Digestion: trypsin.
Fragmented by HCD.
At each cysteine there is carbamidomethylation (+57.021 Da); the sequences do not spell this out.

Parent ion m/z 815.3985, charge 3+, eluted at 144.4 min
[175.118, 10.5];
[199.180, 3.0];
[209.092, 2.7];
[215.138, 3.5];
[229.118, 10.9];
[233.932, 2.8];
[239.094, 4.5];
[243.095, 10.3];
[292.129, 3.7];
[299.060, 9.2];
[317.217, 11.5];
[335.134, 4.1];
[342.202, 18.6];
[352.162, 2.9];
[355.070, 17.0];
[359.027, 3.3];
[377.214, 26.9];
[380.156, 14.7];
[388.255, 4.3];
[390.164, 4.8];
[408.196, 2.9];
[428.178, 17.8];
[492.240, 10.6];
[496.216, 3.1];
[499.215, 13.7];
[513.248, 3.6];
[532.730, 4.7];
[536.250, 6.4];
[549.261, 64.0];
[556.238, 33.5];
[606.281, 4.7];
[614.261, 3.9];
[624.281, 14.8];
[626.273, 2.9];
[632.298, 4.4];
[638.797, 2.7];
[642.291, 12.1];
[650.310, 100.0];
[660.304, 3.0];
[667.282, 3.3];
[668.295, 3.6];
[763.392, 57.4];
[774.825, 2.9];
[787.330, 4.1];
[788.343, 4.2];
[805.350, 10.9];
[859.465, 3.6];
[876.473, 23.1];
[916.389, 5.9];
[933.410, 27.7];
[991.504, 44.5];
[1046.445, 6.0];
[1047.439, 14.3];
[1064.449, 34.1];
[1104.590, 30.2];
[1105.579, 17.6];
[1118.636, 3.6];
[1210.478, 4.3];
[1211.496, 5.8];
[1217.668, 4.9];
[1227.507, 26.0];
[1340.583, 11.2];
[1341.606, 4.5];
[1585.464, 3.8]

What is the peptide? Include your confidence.
EPGNPFYQMYILDLITGDTTR - 0.99

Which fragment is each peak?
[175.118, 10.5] y1;
[199.180, 3.0] ?;
[209.092, 2.7] b2-H2O;
[215.138, 3.5] int(IT);
[229.118, 10.9] int(LD);
[233.932, 2.8] ?;
[239.094, 4.5] ?;
[243.095, 10.3] ?;
[292.129, 3.7] int(YQ);
[299.060, 9.2] ?;
[317.217, 11.5] ?;
[335.134, 4.1] ?;
[342.202, 18.6] int(ILD);
[352.162, 2.9] ?;
[355.070, 17.0] ?;
[359.027, 3.3] ?;
[377.214, 26.9] y3;
[380.156, 14.7] b4-H2O;
[388.255, 4.3] ?;
[390.164, 4.8] ?;
[408.196, 2.9] int(MYI);
[428.178, 17.8] ?;
[492.240, 10.6] y4;
[496.216, 3.1] ?;
[499.215, 13.7] ?;
[513.248, 3.6] int(PGNPF);
[532.730, 4.7] ?;
[536.250, 6.4] int(PFYQ);
[549.261, 64.0] y5;
[556.238, 33.5] ?;
[606.281, 4.7] ?;
[614.261, 3.9] ?;
[624.281, 14.8] b6-H2O;
[626.273, 2.9] ?;
[632.298, 4.4] y6-H2O;
[638.797, 2.7] ?;
[642.291, 12.1] b6;
[650.310, 100.0] y6;
[660.304, 3.0] ?;
[667.282, 3.3] ?;
[668.295, 3.6] ?;
[763.392, 57.4] y7;
[774.825, 2.9] ?;
[787.330, 4.1] ?;
[788.343, 4.2] ?;
[805.350, 10.9] b7;
[859.465, 3.6] ?;
[876.473, 23.1] y8;
[916.389, 5.9] b8-NH3;
[933.410, 27.7] b8;
[991.504, 44.5] y9;
[1046.445, 6.0] b9-H2O;
[1047.439, 14.3] ?;
[1064.449, 34.1] b9;
[1104.590, 30.2] y10;
[1105.579, 17.6] ?;
[1118.636, 3.6] ?;
[1210.478, 4.3] b10-NH3;
[1211.496, 5.8] ?;
[1217.668, 4.9] y11;
[1227.507, 26.0] b10;
[1340.583, 11.2] b11;
[1341.606, 4.5] ?;
[1585.464, 3.8] ?

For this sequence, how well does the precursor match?
Calculated m/z 815.3983 implies an error of +0.3 ppm.

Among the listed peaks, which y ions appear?
y1, y3, y4, y5, y6, y7, y8, y9, y10 and y11.